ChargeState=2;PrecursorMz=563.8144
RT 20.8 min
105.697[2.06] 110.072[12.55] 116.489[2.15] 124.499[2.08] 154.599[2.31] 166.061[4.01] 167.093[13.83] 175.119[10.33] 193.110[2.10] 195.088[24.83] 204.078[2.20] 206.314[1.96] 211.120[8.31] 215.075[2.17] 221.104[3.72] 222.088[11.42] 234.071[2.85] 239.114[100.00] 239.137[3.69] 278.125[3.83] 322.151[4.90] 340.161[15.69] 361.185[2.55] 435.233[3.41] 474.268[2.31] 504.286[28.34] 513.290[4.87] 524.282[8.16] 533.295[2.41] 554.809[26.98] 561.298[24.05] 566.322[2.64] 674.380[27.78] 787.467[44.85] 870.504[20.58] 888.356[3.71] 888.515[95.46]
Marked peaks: y1 175.119 | y3 361.185 | y4 474.268 | y5 561.298 | y6 674.380 | y7 787.467 | y8 888.515 | y9 2+ 513.290 | b2 239.114 | b3 340.161 | y8-H2O 870.504 | y9-H2O 2+ 504.286 | b2-H2O 221.104 | b3-H2O 322.151 | b4-H2O 435.233 | a2 211.120 | prec-H2O 2+ 554.809 | imm(H) 110.072
Peptide call: THTLLSLGER
P(correct): 0.99
Lower-ranked matches: none found
Chemical formula: C48H83N15O16 | Mass error: +0.0 ppm | Bond coverage: 8 of 9 | Protein match: Myosin light chain alkali (G8XWV3) | Position in protein: 108-117 | Protein's organism: Periplaneta americana | Observed mass: 1125.614 Da | Order taken from the database: G8-E9

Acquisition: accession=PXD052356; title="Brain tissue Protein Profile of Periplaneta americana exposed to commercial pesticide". Taxon: Periplaneta americana. Brain lysate in urea/thiourea buffer, TCEP/DTT reduction, trypsin digestion, desalting; EASY-nLC 1200 with PepMap C18 50 cm column, 60 min gradient; Q Exactive Plus Orbitrap, m/z 350-2000. Experimental condition: material: brain tissue; treatment: commercial pesticide (Laxman Rekha). Digestion was done with trypsin. Spectra were acquired by HCD fragmentation.